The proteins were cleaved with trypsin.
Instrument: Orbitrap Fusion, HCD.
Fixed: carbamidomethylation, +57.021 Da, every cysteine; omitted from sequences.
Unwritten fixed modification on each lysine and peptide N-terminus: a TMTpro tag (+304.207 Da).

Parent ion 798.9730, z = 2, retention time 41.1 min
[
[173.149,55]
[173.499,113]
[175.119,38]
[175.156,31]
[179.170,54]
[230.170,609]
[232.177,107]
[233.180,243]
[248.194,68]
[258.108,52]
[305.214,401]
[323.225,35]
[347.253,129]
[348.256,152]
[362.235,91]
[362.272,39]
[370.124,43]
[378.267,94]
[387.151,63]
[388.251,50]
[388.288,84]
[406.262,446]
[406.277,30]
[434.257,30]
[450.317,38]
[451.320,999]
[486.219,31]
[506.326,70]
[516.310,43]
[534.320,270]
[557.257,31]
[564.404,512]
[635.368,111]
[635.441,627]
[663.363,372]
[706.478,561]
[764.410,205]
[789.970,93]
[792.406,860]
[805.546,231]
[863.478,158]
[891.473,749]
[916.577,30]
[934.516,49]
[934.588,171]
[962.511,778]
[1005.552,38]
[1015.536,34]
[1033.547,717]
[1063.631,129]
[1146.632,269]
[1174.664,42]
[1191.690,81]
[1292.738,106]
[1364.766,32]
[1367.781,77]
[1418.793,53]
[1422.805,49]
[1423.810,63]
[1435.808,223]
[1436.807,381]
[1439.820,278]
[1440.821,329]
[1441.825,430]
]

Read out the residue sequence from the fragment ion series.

Neutral mass 1595.931 Da (precursor m/z 798.9730, 2+).

For the y series, read from the C-terminus and start from water plus a proton (19.018):
y1 451.320: +432.302 = K(+304.21)
y2 564.404: +113.084 = L/I
y3 635.441: +71.037 = A
y4 706.478: +71.037 = A
y5 805.546: +99.068 = V
y6 934.588: +129.042 = E
y7 1063.631: +129.043 = E
y8 1191.690: +128.059 = Q
Between the last y ion and the whole peptide (MH+): 405.25 = T with the terminal +304.21

b-ion ladder, read starting at the N-terminus, from a single proton (1.007):
b1 406.262: +405.255 = T with the terminal +304.21
b2 534.320: +128.058 = Q
b3 663.363: +129.043 = E
b4 792.406: +129.043 = E
b5 891.473: +99.067 = V
b6 962.511: +71.038 = A
b7 1033.547: +71.036 = A
b8 1146.632: +113.085 = L/I
From the final b ion to the full peptide (MH+, water subtracted): 432.30 = K(+304.21)

The match is the peptide TQEEVAALK. Its calculated mass is 1595.938 Da. The ladders do not distinguish L from I.

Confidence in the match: very high
Interpreted peaks: y1 (451.32), y2 (564.40), y3 (635.44), y4 (706.48), y5 (805.55), y6 (934.59), y7 (1063.63), y8 (1191.69), b1 (406.26), b2 (534.32), b3 (663.36), b4 (792.41), b5 (891.47), b6 (962.51), b7 (1033.55), b8 (1146.63), y6-H2O (916.58), y8-NH3 (1174.66), b2-H2O (516.31), b7-H2O (1015.54), a1 (378.27), a2 (506.33), a3 (635.37), a4 (764.41), a5 (863.48), a6 (934.52), a7 (1005.55), parent-H2O++ (789.97), internal QE (258.11), internal QEE (387.15), internal QEEV (486.22), whole tag (305.21)